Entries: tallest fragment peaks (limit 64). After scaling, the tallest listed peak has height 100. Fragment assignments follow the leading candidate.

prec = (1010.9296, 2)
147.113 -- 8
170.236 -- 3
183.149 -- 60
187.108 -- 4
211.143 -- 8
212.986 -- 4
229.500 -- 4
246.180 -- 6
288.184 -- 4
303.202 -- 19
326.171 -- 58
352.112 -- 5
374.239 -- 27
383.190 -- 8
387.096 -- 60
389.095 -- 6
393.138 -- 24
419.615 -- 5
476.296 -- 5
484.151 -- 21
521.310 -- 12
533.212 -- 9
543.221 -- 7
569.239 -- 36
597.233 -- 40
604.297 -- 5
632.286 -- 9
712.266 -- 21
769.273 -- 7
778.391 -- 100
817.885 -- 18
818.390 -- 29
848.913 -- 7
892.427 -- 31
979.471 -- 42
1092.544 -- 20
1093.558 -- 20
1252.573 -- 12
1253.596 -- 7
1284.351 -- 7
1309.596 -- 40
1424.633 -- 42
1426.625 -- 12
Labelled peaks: 147.113 (y1 +K) | 246.180 (y2 +V) | 303.202 (y3 +G) | 374.239 (y4 +A) | 521.310 (y5 +F) | 778.391 (y7 +PC[Carbamidomethyl]) | 892.427 (y8 +N) | 979.471 (y9 +S) | 1092.544 (y10 +L) | 1252.573 (y11 +C[Carbamidomethyl]) | 1309.596 (y12 +G) | 1424.633 (y13 +D) | 817.885 (y15²⁺ +PI) | 387.096 (b3 +[Gln->pyro-Glu]-QDC[Carbamidomethyl]) | 484.151 (b4 +P) | 597.233 (b5 +I) | 712.266 (b6 +D) | 769.273 (b7 +G) | 569.239 (a5) | 183.149 (PI-CO internal) | 211.143 (PI internal) | 326.171 (PID internal) | 383.190 (PIDG internal) | 543.221 (PIDGC[Carbamidomethyl] internal) | 632.286 (PC[Carbamidomethyl]FAGV internal) | 818.390 (y15²⁺ isotope)
Top hit: [Gln->pyro-Glu]-QDC[Carbamidomethyl]PIDGC[Carbamidomethyl]LSNPC[Carbamidomethyl]FAGVK (99%)
Modified residues: cyclisation to pyroglutamate on the N-terminus, carbamidomethylation on C3, carbamidomethylation on C8 and carbamidomethylation on C13; Calculated mass: 2019.8489 Da; Mass error: -2.1 ppm; Protein's organism: Homo sapiens; Neutral mass: 2019.845 Da; Residues whose order the peaks leave open: Q1-C3, P12-C13

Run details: Material from Homo sapiens was analysed. The sample: strain: OVCAR433; material: exosomes from cell culture; health: epithelial ovarian cancer; method: Q Exactive LC-MS/MS. For digestion, trypsin was used. Fragment ions were generated by HCD.